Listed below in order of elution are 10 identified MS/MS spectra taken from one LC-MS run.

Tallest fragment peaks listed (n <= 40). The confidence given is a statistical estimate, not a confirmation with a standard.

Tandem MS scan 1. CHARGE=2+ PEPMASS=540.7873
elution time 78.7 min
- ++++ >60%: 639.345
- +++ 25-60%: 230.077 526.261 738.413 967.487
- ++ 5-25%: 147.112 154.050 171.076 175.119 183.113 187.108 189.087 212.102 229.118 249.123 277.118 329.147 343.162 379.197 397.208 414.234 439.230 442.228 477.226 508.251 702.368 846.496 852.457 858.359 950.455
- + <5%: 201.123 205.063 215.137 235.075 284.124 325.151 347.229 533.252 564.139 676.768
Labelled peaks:
internal ST-H2O 171.076
y1 175.119
internal ST 189.087
a2 201.123
b2 229.118
internal N[Deamidated]N 230.077
b3-H2O 325.151
internal N[Deamidated]NV 329.147
b3 343.162
a4 414.234
y3 439.230
b4 442.228
y4-H2O 508.251
y4 526.261
y5 639.345
y6 738.413
y7 852.457
y8-NH3 950.455
y8 967.487
Possible peptides:
  LN[Deamidated]NVISTYR	very high, 99%

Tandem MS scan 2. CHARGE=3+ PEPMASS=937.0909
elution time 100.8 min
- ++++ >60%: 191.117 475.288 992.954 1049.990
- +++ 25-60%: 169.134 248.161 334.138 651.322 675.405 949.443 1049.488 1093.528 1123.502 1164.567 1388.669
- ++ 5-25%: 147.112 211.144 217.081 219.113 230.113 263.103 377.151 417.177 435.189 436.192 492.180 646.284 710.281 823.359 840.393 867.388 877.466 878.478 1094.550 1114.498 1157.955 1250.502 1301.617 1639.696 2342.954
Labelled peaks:
y1 147.112
a2 191.117
internal DT 217.081
b2 219.113
internal TQ 230.113
y2 248.161
internal FD 263.103
b3 334.138
internal TQM[Oxidation] 377.151
b4-H2O 417.177
b4 435.189
y4 475.288
b6-CH4SO 646.284
y12 2+ 651.322
y6 675.405
b6 710.281
b7 823.359
y15 2+ 840.393
y8 877.466
y17 2+ 949.443
y18 2+ 992.954
y19 2+ 1049.488
y19 2+ isotope 1049.990
y10 1093.528
y20-NH3 2+ 1114.498
y11 1164.567
y12 1301.617
y13 1388.669
Possible peptides:
  AFDTQM[Oxidation]ISSMQYSHATDSDSINLTK selected as M+2	very high, 99%

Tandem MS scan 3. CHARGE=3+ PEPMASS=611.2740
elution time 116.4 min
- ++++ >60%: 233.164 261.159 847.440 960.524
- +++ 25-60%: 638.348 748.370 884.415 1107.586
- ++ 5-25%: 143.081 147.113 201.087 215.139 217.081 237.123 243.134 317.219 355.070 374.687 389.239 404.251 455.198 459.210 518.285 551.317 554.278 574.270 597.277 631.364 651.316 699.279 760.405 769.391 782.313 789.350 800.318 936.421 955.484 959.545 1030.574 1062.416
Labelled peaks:
y1 147.113
y3 317.219
y4 404.251
y5 551.317
y6 638.348
b6 699.279
y7 769.391
b7-H2O 782.313
b7 800.318
y8 884.415
b9 1062.416
Possible peptides:
  SMIHDDTFDMSFSGLK selected as M+1	very high, 99%

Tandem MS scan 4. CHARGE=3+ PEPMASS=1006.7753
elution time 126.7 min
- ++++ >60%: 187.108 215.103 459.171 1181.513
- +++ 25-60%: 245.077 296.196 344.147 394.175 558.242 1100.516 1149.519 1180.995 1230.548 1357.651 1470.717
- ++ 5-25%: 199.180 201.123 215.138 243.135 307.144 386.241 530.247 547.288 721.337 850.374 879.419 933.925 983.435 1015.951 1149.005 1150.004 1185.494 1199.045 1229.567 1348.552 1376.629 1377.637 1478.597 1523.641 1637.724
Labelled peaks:
a2 187.108
b2 215.103
internal EL-CO 215.138
internal EL 243.135
internal ED 245.077
y2 307.144
b3 344.147
y3 394.175
b4 459.171
a5 530.247
b5 558.242
y6 721.337
y7 850.374
y15 2+ 933.925
y9 1100.516
b19 2+ 1149.005
y19 2+ 1180.995
y10 1229.567
y20 2+ 1230.548
y11 1376.629
y11 isotope 1377.637
Possible peptides:
  DVEDVVSEDYTELM[Oxidation]FEHIENNVSC[Carbamidomethyl]K selected as M+1	very high, 99%

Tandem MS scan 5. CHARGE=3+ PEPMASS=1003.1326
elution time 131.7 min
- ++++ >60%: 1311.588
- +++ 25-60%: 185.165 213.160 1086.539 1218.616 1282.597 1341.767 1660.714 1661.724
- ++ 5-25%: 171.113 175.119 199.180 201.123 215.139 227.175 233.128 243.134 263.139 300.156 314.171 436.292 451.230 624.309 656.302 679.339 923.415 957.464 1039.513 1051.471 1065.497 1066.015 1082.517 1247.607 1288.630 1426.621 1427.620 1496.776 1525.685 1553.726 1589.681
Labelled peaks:
b2 171.113
y1 175.119
b3 300.156
internal AEL 314.171
y3 451.230
y10 2+ 656.302
y5 679.339
y7 923.415
y8 1051.471
b12 1247.607
y10 1311.588
y11 1426.621
y11 isotope 1427.620
y12 1589.681
y13 1660.714
y13 isotope 1661.724
Possible peptides:
  VAELAQAFGM[Oxidation]NVVAYDPYQEDEVFER selected as M+1	high, 90%

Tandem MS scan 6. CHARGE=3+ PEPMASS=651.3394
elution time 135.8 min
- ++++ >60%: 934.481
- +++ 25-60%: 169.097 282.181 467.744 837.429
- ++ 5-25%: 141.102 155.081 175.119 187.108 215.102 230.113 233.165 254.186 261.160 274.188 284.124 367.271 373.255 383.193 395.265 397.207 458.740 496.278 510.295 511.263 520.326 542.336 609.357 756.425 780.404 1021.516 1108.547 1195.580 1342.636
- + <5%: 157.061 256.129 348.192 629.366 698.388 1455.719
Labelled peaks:
internal PA-CO 141.102
internal PG 155.081
internal PA 169.097
y1 175.119
a2 187.108
b2 215.102
internal LF-CO 233.165
internal LF 261.160
y2 274.188
internal PAI 282.181
internal DPA 284.124
internal LFS 348.192
y3 373.255
b4 383.193
internal PAIL 395.265
internal DPAI 397.207
y8-H2O 2+ 458.740
y8 2+ 467.744
b5 496.278
y9 2+ 511.263
y4 520.326
internal PAILF 542.336
b6 609.357
internal PAILFS 629.366
b7 756.425
y6 780.404
y7 837.429
y8 934.481
y9 1021.516
y10 1108.547
y11 1195.580
y12 1342.636
y13 1455.719
Possible peptides:
  VDPAILFSSSPGEMFVVR selected as M+1	very high, 99%

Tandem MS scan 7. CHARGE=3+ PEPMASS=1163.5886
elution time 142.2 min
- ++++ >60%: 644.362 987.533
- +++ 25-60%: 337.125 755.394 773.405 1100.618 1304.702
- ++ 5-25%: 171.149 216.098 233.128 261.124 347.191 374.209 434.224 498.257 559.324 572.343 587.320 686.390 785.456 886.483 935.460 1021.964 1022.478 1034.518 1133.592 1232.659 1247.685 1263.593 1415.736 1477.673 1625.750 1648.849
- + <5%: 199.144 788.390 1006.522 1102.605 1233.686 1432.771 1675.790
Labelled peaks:
a2 171.149
b2 199.144
internal SQ 216.098
internal PY-CO 233.128
internal PY 261.124
y3 347.191
internal PYL 374.209
y4 434.224
internal PLSAE 498.257
b5 572.343
internal PYLGGV 587.320
y6 644.362
b7 686.390
y7-H2O 755.394
y7 773.405
b8 785.456
y8 886.483
y9 987.533
y10 1100.618
b11 1133.592
b12 1232.659
y11 1247.685
y12 1304.702
y13-NH3 1415.736
y13 1432.771
b16-H2O 1675.790
Possible peptides:
  VVPYLGGVSNFVNDMTFSQQGFITIEPLSAEK selected as M+1	high, 95%

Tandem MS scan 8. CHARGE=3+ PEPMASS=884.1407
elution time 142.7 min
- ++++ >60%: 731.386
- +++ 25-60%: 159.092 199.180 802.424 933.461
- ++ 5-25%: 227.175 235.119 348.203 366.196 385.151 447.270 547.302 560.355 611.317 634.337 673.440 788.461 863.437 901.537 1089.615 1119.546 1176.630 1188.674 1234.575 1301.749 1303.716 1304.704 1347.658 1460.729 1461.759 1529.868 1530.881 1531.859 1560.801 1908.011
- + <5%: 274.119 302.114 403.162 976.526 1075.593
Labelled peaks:
immonium W 159.092
a2 199.180
b2 227.175
internal PH 235.119
internal SW 274.119
internal DW 302.114
internal IPH 348.203
y7 2+ 366.196
internal ESW-H2O 385.151
internal ESW 403.162
internal PHIV 447.270
y5 547.302
internal PHIVI 560.355
b5-H2O 611.317
y6 634.337
internal PHIVIL 673.440
y7 731.386
y8 802.424
y9 933.461
b8 976.526
b9 1089.615
y10 1119.546
b10 1188.674
y11 1234.575
b11 1301.749
y12 1347.658
y13 1460.729
b13 1529.868
b13 isotope 1530.881
Possible peptides:
  LIESWIPHIVILDWMAPSMAGLR selected as M+2	very high, 99%

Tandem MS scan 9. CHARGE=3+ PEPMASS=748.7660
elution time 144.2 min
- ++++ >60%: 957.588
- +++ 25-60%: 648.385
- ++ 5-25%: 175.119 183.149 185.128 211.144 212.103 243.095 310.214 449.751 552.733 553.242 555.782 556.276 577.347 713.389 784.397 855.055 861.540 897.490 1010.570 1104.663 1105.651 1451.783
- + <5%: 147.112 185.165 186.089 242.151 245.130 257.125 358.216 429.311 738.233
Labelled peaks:
y1 175.119
internal PI-CO 183.149
b2 185.128
internal PI 211.144
internal PN 212.103
internal IQ 242.151
internal FP 245.130
internal PIV 310.214
internal FPI 358.216
b5-NH3 556.276
y5 577.347
y6 648.385
b7 784.397
b8 897.490
y9 957.588
b9 1010.570
y10 1104.663
Possible peptides:
  IAIQM[Oxidation]PNLLQFPIVAFAALR selected as M+2	high, 90%

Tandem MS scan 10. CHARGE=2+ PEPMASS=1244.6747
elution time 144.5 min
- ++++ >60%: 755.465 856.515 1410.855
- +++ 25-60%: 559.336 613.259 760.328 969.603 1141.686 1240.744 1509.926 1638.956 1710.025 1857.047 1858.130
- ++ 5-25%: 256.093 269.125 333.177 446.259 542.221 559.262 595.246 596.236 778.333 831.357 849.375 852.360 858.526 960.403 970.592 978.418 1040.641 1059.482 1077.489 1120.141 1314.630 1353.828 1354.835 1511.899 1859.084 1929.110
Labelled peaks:
b3-H2O 256.093
y3 333.177
y4 446.259
b6-H2O 542.221
y5 559.336
b7-H2O 613.259
y7 755.465
b8-H2O 760.328
b8 778.333
b9-H2O 831.357
b9 849.375
y8 856.515
b10-H2O 960.403
y9 969.603
b10 978.418
y10 1040.641
b11-H2O 1059.482
b11 1077.489
y11 1141.686
y12 1240.744
y13 1353.828
y13 isotope 1354.835
y14 1410.855
y15 1509.926
y16 1638.956
y17 1710.025
y18 1857.047
Possible peptides:
  DGTQGTAFAEVGIVTAITPVLLGEK selected as M+1	very high, 99%

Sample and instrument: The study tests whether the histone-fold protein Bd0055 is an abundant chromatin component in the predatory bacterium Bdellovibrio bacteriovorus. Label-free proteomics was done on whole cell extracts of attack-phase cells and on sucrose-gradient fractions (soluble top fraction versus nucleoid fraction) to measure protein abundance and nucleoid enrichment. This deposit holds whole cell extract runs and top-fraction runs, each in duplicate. Whole cell extracts or sucrose-gradient fractions digested with LysC/trypsin (iST PreOmics kit); nano-LC C18 with DMSO/formic acid gradients; data-dependent positive mode on Q Exactive (HCD) or LTQ Orbitrap Velos (CID); MaxQuant label-free quantification. Experimental condition: organism: Bdellovibrio bacteriovorus; material: cells; extract: whole cell extract; method: Q Exactive, HCD, 120 min gradient. The sample was digested using trypsin. Fragmentation was carried out by HCD.